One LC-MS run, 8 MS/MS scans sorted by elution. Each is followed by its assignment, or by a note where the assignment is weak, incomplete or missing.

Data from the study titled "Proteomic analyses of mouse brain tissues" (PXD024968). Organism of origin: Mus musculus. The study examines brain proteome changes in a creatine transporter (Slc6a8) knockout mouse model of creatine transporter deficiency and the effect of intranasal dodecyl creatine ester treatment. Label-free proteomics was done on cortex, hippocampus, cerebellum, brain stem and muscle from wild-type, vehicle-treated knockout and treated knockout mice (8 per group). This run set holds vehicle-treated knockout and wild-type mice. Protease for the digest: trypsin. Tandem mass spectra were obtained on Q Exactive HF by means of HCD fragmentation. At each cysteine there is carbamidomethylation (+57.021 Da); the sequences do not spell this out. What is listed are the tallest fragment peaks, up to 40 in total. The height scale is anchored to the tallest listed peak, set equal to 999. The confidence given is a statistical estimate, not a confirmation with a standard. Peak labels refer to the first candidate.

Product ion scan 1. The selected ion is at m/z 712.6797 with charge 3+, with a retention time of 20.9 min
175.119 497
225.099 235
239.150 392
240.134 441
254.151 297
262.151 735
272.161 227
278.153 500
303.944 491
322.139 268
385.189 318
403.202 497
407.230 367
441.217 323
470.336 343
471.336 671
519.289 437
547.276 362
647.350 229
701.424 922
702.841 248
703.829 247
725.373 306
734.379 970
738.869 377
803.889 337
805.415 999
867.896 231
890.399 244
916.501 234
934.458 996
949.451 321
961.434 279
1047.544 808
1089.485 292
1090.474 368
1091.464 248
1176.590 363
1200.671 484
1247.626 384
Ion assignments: -
Suggested sequence: not identified

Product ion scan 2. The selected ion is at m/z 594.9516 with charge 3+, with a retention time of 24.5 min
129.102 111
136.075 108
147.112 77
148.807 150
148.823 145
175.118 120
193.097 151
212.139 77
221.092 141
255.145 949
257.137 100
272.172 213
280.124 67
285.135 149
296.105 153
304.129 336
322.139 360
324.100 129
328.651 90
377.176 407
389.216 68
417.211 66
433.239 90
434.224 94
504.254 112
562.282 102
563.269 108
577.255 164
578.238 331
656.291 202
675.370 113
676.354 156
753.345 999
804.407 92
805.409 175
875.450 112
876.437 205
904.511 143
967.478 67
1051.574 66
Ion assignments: 147.112 (y(1) +K), 434.224 (y(4) +ASQ(+0.98)), 563.269 (y(5) +E), 676.354 (y(6) +L), 805.409 (y(7) +E), 876.437 (y(8) +A), 129.102 (y(1)-18), 136.075 (imm(Y))
Suggested sequence: QKYEETQAELEASQ(+0.98)K (prob. 0.60); QKYEETQ(+0.98)AELEASQK (prob. 0.10); Q(+0.98)KYEETQAELEASQK (prob. 0.10)

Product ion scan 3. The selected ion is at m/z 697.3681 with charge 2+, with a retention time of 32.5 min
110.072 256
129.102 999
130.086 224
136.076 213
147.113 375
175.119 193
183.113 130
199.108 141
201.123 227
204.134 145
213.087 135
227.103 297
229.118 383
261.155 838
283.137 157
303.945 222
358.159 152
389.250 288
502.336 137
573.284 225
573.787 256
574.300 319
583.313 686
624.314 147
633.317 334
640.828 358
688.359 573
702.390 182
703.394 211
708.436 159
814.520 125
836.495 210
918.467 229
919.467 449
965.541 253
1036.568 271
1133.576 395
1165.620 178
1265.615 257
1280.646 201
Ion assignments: 147.113 (y(1) +K), 204.134 (y(2) +G), 261.155 (y(3) +G), 389.250 (y(4) +K), 502.336 (y(5) +L), 814.520 (y(8) +QLA), 965.541 (y(9) +E(+21.98)), 1036.568 (y(10) +A), 1165.620 (y(11) +E), 583.313 (y(11)^2+), 1280.646 (y(12) +D), 640.828 (y(12)^2+), 229.118 (b(2) +LD), 358.159 (b(3) +E), 1133.576 (b(10)), 624.314 (b(12)^2+ +GG), 129.102 (y(1)-18), 130.086 (y(1)-17), 574.300 (y(11)-18^2+), 201.123 (a(2)), 688.359 (p-18^2+)
Suggested sequence: LDEAEQLALKGGK + a sodium ion in place of a proton (+21.982 Da) (site open) (prob. 0.45); LDEAEQIALKGGK with a sodium ion in place of a proton (+21.982 Da); the site is not settled (prob. 0.45)

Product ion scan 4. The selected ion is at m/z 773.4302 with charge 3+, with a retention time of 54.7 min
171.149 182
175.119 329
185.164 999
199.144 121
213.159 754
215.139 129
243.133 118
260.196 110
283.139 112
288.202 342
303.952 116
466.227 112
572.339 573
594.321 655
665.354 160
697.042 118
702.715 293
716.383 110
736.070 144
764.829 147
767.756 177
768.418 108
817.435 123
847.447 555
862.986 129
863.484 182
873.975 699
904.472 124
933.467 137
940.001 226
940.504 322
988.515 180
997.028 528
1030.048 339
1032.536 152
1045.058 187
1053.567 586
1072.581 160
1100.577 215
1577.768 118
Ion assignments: 260.196 (y(2) +IK), 572.339 (y(5) +PTN), 847.447 (y(14)^2+), 940.001 (y(16)^2+ +GK), 997.028 (y(17)^2+ +N), 1053.567 (y(18)^2+ +I), 702.715 (y(18)^3+), 213.159 (b(2) +LV), 873.975 (b(15)^2+), 1030.048 (b(18)^2+ +PTN), 988.515 (y(17)-17^2+), 1045.058 (y(18)-17^2+), 185.164 (a(2)), 767.756 (p-17^3+), 215.139 (int. IT), 940.504 (y(16)^2+ iso1)
Suggested sequence: LVINGKPITIFQERDPTNIK plus a sodium ion in place of a proton (+21.982 Da), site not determined (prob. 0.40)

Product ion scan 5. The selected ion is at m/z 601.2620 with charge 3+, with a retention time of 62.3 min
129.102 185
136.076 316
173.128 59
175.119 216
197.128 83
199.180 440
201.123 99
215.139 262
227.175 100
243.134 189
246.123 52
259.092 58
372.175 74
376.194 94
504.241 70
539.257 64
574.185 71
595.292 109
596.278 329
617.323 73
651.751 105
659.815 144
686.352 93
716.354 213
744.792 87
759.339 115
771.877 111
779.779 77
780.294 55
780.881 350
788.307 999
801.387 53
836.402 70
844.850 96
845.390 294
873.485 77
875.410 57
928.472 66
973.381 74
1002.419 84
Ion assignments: 175.119 (y(1) +R), 376.194 (y(3) +SN), 539.257 (y(4) +Y), 596.278 (y(5) +G), 759.339 (y(6) +Y), 1002.419 (y(8) +NE), 651.751 (y(10)^2+ +YD(+21.98)), 744.792 (y(11)^2+ +W), 788.307 (y(12)^2+ +S), 844.850 (y(13)^2+ +I), 227.175 (b(2) +LI), 199.180 (a(2)), 173.128 (int. IS-28), 201.123 (int. IS), 136.076 (imm(Y))
Suggested sequence: LISWYDNEYGYSNR with a sodium ion in place of a proton (+21.982 Da) (unlocalised) (prob. 0.90)

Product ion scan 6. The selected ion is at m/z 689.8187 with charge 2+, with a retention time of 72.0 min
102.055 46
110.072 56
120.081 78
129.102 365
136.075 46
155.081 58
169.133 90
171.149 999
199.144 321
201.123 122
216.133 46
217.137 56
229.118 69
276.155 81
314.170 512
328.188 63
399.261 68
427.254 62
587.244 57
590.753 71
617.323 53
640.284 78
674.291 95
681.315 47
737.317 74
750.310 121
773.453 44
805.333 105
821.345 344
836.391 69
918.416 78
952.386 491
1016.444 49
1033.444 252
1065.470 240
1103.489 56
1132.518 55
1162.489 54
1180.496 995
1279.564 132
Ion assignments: -
Suggested sequence: none found

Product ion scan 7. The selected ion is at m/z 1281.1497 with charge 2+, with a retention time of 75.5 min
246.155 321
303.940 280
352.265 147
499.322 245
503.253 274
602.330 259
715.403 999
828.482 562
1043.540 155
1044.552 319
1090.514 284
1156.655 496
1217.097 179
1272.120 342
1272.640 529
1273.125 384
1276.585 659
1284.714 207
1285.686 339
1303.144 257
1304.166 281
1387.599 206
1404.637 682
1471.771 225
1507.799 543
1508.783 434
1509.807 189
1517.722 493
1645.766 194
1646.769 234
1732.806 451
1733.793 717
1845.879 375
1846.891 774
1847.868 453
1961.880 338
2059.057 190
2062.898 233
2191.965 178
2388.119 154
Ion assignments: 246.155 (y(2) +AR), 503.253 (y(4) +QE), 602.330 (y(5) +V), 1090.514 (y(9)), 1276.585 (y(11) +GE), 1404.637 (y(12) +Q), 1517.722 (y(13) +I), 1645.766 (y(14) +Q), 1732.806 (y(15) +S), 499.322 (b(4)), 715.403 (b(6) +TD), 828.482 (b(7) +I), 1156.655 (b(10) +SQI), 1284.714 (b(11) +Q), 1845.879 (b(16)), 1387.599 (y(12)-17), 352.265 (b(3)-18), 1272.120 (p-17^2+), 1646.769 (y(14) iso1), 1846.891 (b(16) iso1)
Suggested sequence: KKLETDISQIQGEMEDIVQEAR picked at isotope +1 (prob. 0.50); KKLETDISQ(+0.98)IQGEMEDIVQEAR (prob. 0.40)

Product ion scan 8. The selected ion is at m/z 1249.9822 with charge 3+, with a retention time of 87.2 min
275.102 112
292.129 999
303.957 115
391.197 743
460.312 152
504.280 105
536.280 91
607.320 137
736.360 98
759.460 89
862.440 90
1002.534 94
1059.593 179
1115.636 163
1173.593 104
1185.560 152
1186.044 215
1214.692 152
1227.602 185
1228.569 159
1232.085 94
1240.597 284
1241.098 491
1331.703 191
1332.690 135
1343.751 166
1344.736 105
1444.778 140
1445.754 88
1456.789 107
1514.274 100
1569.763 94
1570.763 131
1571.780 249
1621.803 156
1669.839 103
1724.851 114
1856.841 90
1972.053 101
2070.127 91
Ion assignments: 460.312 (y(4)), 759.460 (y(7) +IAD), 1002.534 (y(9) +QD), 1115.636 (y(10) +L), 1214.692 (y(11) +V), 1343.751 (y(12) +E), 2070.127 (y(18)), 1514.274 (y(27)^2+), 1621.803 (y(29)^2+ +TN), 292.129 (b(2) +YQ), 391.197 (b(3) +V), 504.280 (b(4) +I), 1669.839 (y(30)-17^2+), 275.102 (b(2)-17)
Suggested sequence: YQVITNGGQCEAELIVEEKQLEVLQDIADLTVK picked at isotope +2 (prob. 0.65); YQVITN(+0.98)GGQCEAELIVEEKQLEVLQDIADLTVK picked at isotope +1 (prob. 0.25)